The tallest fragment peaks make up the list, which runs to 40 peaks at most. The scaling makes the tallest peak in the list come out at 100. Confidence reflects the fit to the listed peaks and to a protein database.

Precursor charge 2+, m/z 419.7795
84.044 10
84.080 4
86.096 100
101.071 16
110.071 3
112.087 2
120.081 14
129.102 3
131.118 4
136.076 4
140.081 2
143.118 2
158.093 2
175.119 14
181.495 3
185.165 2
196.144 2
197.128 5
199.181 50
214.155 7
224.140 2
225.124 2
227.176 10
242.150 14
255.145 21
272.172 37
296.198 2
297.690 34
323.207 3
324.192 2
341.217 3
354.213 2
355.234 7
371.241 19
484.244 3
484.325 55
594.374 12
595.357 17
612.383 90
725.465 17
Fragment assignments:
mz,ion
175.119,y1+ +R
272.172,y2+ +P
371.241,y3+ +V
484.325,y4+ +L
612.383,y5+ +Q
725.465,y6+ +L
227.176,b2+ +LL
355.234,b3+ +Q
158.093,y1-NH3+
255.145,y2-NH3+
354.213,y3-NH3+
595.357,y5-NH3+
199.181,a2+
197.128,int. VP
214.155,int. LQ-CO
242.150,int. LQ
341.217,int. QLV
84.044,immonium Q-NH3
86.096,immonium L/I
101.071,immonium Q
112.087,immonium R-NH3
Proposed peptides:
1. LLQLVPR [99%]
Modified residues: none
Error: +1.0 ppm
Intensity explained: 83%
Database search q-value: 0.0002
Residues the ladder does not order: none

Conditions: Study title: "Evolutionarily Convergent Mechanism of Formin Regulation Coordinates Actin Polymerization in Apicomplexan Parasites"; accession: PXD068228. The analysed material came from Toxoplasma gondii ME49. Sample conditions: strain: ME49; extract: in-gel tryptic digest. The enzyme used for digestion was trypsin. The data come from Orbitrap Eclipse.